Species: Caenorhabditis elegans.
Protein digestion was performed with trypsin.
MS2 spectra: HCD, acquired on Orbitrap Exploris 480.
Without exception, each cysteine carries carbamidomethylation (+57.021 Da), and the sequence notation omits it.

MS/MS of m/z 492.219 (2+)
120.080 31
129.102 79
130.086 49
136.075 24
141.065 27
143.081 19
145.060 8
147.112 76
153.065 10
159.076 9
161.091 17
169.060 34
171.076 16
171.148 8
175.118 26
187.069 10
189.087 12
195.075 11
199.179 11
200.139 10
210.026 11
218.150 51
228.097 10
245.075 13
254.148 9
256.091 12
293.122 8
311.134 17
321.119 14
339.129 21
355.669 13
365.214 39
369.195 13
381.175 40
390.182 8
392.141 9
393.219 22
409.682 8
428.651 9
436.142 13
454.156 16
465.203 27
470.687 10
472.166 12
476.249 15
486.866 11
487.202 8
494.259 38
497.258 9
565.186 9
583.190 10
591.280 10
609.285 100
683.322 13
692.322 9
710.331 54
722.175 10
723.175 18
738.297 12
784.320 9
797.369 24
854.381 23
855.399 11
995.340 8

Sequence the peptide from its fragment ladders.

In neutral form, the 2+ precursor at m/z 492.219 has a mass of 982.423 Da.

Start at 19.018 (water plus a proton) and follow the y series from the C-terminus:
y1 147.112: +128.094 = K
y2 218.150: +71.038 = A
y3 365.214: +147.064 = F
y4 494.259: +129.045 = E
y5 609.285: +115.026 = D
y6 710.331: +101.046 = T
y7 797.369: +87.038 = S
y8 854.381: +57.012 = G
MH+ exceeds the last y ion by 129.05, corresponding to E

The spectrum is assigned to EGSTDEFAK, calculated mass 982.424 Da.

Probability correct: 99%
Matched peaks: imm. F 120.08, y1-H2O 129.10, y1-NH3 130.09, internal GS 145.06, y1 147.11, a2 159.08, internal ST-CO 161.09, b2-H2O 169.06, internal ST-H2O 171.08, b2 187.07, internal ST 189.09, y2-H2O 200.14, y2 218.15, internal DE 245.08, b3-H2O 256.09, y6 2+ 355.67, y3 365.21, y7-H2O 2+ 390.18, internal DEF 392.14, b5-H2O 472.17, y4-H2O 476.25, y4 494.26, y5-H2O 591.28, y5 609.29, y6-H2O 692.32, y6 710.33, y7 797.37, y8 854.38